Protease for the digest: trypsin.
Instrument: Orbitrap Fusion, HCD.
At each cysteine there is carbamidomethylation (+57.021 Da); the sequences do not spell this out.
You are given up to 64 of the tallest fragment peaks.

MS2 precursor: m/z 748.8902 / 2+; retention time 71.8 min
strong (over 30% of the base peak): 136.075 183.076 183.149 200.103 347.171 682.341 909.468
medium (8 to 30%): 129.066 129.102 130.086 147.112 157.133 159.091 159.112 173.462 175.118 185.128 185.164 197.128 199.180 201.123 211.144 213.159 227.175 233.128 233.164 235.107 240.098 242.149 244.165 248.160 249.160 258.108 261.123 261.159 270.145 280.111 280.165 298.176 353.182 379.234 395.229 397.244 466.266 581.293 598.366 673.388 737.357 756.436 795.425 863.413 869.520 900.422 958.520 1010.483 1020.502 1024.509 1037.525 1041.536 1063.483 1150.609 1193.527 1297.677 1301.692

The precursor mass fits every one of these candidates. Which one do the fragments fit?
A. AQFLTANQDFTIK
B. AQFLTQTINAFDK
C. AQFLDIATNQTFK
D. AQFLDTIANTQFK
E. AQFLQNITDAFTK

E
Per candidate, the matched b and y ions number 6 for A, 6 for B, 7 for C, 6 for D and 13 for E.

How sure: 99%
Explained peaks: y(1)-H2O (129.10), y(1)-NH3 (130.09), y(1) (147.11), b(2)-NH3 (183.08), b(2) (200.10), y(2) (248.16), b(3) (347.17), y(3) (395.23), y(4) (466.27), y(5) (581.29), y(6) (682.34), y(7) (795.43), y(8) (909.47), y(9)-NH3 (1020.50), y(9) (1037.53), y(10) (1150.61), y(11) (1297.68)